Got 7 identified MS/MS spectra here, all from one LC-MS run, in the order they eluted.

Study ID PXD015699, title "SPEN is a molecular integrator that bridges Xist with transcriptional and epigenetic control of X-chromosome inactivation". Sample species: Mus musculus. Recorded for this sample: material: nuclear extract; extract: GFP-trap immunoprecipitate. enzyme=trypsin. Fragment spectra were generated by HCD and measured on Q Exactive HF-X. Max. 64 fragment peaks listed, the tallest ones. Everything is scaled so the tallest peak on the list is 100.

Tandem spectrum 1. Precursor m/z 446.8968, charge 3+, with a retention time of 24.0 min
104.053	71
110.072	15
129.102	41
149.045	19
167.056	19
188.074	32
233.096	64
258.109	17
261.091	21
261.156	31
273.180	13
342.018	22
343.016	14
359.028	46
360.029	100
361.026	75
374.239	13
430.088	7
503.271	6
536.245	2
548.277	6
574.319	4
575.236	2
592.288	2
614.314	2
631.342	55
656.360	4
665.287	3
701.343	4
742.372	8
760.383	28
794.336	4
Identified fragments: y4²⁺ 273.180, y8²⁺ 548.277, b4 536.245, b5 +E 665.287, b6 +E 794.336
Candidate: SRYEEELRTR
Est. probability: 0.90
Elemental formula: C55H91N19O20; Source protein: Nuclear receptor corepressor 1 (Ncor1, Q60974); Organism: Mus musculus; Order not fixed by the main ion series: S1-R2, Y3-E4, L7-R10

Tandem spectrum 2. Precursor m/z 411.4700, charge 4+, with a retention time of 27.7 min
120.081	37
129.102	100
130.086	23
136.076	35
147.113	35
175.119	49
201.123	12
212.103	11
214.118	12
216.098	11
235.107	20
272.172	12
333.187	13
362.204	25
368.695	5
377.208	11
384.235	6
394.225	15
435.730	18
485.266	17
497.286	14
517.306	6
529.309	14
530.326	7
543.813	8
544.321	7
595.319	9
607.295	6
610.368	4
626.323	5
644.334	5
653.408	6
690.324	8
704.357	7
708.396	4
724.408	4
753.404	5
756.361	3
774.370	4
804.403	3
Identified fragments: y1 +K 147.113, y3 +SQ 362.204, y6 +NDL 704.357, b2²⁺ +KK 129.102, b7 753.404, b7²⁺ 377.208, y1-NH3 130.086, y7-NH3 774.370, b7-NH3²⁺ 368.695
Candidate: KKPGMPNVSNDLSQK
Est. probability: 0.90
Elemental formula: C69H119N21O23S; Source protein: Histone acetyltransferase p300 (Ep300, B2RWS6); Organism: Mus musculus; Order not fixed by the main ion series: P3-N7, V8-S9, N10-L12, S13-Q14

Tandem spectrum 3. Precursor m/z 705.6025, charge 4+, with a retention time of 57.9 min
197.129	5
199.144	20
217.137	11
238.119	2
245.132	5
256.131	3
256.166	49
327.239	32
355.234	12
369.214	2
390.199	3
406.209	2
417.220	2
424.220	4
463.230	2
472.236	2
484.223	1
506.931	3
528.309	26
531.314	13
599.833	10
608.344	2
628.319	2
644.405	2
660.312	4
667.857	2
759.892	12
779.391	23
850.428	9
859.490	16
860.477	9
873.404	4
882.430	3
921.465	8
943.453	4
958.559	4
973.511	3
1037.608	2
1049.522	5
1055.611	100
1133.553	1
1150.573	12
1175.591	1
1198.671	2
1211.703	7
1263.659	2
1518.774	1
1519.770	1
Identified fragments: y3 +QNR 417.220, y6 +PHQ 779.391, y6²⁺ 390.199, y7 +A 850.428, y8 +A 921.465, y9 +Q 1049.522, y10 +T 1150.573, y11 +I 1263.659, y14 +PSA 1518.774, y14²⁺ 759.892, y14³⁺ 506.931, y17²⁺ +ACA 882.430, b2 +ML 245.132, b9 943.453, y10-NH3 1133.553, a2 217.137, internal APS-H2O 238.119, internal APS 256.131, internal PSAI 369.214, internal PPTQ 424.220, internal PPTQIA 608.344, y14 13C 1519.770
Candidate: MLSSTPPTQIACAPSAITQAAPHQQNR
Est. probability: 0.90
Elemental formula: C118H195N37O39S2; Source protein: Nuclear receptor corepressor 1 (Ncor1, Q60974); Organism: Mus musculus; Order not fixed by the main ion series: M1-L2, S3-Q9, A11-A13, P14-A16, P22-Q24, Q25-R27
Apparently also in the isolation window: VVGVPVGSALPSTVK, 2+, precursor 705.42. Ions: b2 199.144, b3 256.166, b4 355.234, y5 531.314, y9 859.490, y10 958.559, y11 1055.611, y13 1211.703

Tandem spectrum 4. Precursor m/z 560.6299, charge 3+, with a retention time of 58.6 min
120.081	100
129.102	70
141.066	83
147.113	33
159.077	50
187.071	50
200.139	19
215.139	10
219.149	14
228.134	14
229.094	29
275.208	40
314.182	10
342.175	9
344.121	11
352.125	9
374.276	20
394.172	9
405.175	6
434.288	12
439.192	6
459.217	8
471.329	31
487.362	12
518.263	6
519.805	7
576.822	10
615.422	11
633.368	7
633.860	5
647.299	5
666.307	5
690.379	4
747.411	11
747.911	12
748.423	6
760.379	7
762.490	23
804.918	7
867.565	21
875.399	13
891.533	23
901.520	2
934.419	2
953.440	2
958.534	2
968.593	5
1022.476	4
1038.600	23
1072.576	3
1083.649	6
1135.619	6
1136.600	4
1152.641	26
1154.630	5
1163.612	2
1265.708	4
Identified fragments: y1 +K 147.113, y2 +K 275.208, y3 +V 374.276, y4 +I 487.362, y5 +Q 615.422, y6 +F 762.490, y7 +E 891.533, y8 +F 1038.600, y8²⁺ 519.805, y9 +N 1152.641, y9²⁺ 576.822, y10 +L 1265.708, y10²⁺ 633.368, y11²⁺ +N 690.379, y13²⁺ +GG 747.411, y14²⁺ +D 804.918, b2 +AD 187.071, y1-H2O 129.102, y9-NH3 1135.619, a2 159.077, internal NL-CO 200.139, internal NL 228.134, internal GGN 229.094, internal NLN 342.175, internal DGGN 344.121, internal EFQ 405.175, internal EFQI 518.263, F immonium 120.081, y13²⁺ 13C 747.911
Candidate: ADGGNLNFEFQIVKK
Est. probability: 0.99
Elemental formula: C76H118N20O23; Source protein: E3 SUMO-protein ligase RanBP2 (Ranbp2, Q9ERU9); Organism: Mus musculus; Order not fixed by the main ion series: none

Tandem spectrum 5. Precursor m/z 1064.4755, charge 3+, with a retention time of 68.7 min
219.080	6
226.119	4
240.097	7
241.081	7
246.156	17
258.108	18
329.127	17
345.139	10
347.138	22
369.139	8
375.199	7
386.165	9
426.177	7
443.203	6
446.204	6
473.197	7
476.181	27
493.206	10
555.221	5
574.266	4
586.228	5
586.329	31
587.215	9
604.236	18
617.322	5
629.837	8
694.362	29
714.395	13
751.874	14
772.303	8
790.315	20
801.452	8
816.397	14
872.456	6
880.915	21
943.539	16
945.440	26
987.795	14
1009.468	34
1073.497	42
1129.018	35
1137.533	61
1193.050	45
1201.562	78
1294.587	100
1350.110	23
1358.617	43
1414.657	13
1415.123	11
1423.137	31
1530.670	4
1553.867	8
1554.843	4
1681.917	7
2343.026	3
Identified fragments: y2 +AR 246.156, y3 +E 375.199, y5 +LE 617.322, y7 +AL 801.452, y11²⁺ 629.837, y12²⁺ +E 694.362, y13²⁺ +D 751.874, y14²⁺ +E 816.397, y15²⁺ +E 880.915, y16²⁺ +E 945.440, y17²⁺ +Q 1009.468, y18²⁺ +Q 1073.497, y19²⁺ +Q 1137.533, y20²⁺ +Q 1201.562, y21²⁺ +W 1294.587, y22²⁺ +Q 1358.617, y23²⁺ +E 1423.137, y25²⁺ +SQ 1530.670, b2 +MS 219.080, b3 +Q 347.138, b4 +E 476.181, b5 +Q 604.236, b6 +W 790.315, y19-NH3²⁺ 1129.018, y20-NH3²⁺ 1193.050, y22-NH3²⁺ 1350.110, y23-NH3²⁺ 1414.657, b3-H2O 329.127, b5-H2O 586.228, b5-NH3 587.215, b6-H2O 772.303, internal QE-H2O 240.097, internal QE 258.108, internal SQE 345.139, internal QEQ 386.165, internal QWQ 443.203, internal SQEQ 473.197
Candidate: MSQEQWQQQQEEEDERETAALLEEAR
Est. probability: 0.99
Elemental formula: C130H203N39O53S; Source protein: Splicing factor YJU2 (Yju2, Q9D6J3); Organism: Mus musculus; Order not fixed by the main ion series: R16-A19, A20-L21, L22-E23, A25-R26

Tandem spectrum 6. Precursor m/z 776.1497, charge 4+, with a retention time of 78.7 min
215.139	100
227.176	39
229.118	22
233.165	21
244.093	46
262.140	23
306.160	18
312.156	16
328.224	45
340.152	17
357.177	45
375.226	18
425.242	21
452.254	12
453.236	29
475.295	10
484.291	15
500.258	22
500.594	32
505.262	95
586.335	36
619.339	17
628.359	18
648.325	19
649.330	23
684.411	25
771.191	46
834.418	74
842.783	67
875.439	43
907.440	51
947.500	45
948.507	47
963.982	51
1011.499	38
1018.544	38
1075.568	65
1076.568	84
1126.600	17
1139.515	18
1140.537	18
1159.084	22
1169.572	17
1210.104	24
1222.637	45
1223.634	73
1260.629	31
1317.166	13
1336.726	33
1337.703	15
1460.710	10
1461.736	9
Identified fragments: y4 484.291, y9 1011.499, y12²⁺ +GTK 649.330, y13 +Y 1460.710, y16²⁺ +THD 907.440, y17²⁺ +L 963.982, y20²⁺ +YNI 1159.084, b2 +QD 244.093, b3 +I 357.177, b8 948.507, y11-H2O 1222.637, y11-NH3 1223.634, b3-NH3 340.152, b4-H2O 452.254, b4-NH3 453.236, internal ILT 328.224
Candidate: QDIILTTYNILTHDYGTKDDSPLHSIK
Est. probability: 0.90
Elemental formula: C138H217N35O46; Source protein: Helicase-like transcription factor (Hltf, Q6PCN7); Organism: Mus musculus; Order not fixed by the main ion series: Q1-D2, I4-T7, N9-I10, T12-D14, G16-K18, D19-L23, H24-K27

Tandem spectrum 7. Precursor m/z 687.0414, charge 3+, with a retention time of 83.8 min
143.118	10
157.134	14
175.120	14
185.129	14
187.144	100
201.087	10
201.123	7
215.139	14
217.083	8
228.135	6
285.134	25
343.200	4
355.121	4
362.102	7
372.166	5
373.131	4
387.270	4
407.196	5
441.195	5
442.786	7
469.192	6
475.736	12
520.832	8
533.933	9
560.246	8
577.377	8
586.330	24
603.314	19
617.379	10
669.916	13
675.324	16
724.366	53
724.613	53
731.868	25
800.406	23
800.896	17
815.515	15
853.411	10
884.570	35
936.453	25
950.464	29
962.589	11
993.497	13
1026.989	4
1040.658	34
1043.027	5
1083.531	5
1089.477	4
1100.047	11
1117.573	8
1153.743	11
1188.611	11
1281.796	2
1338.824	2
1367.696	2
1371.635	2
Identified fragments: y3 +MEK 407.196, y5 +PV 603.314, y7 +SY 853.411, y8 +P 950.464, y8²⁺ 475.736, b8 815.515, b9 +F 962.589
Candidate: VVPHGLLVFFPSYPVMEK
Est. probability: 0.90
Elemental formula: C101H151N21O23S; Source protein: Regulator of telomere elongation helicase 1 (Rtel1, Q0VGM9); Organism: Mus musculus; Order not fixed by the main ion series: V1-V8, S12-Y13, P14-V15, M16-K18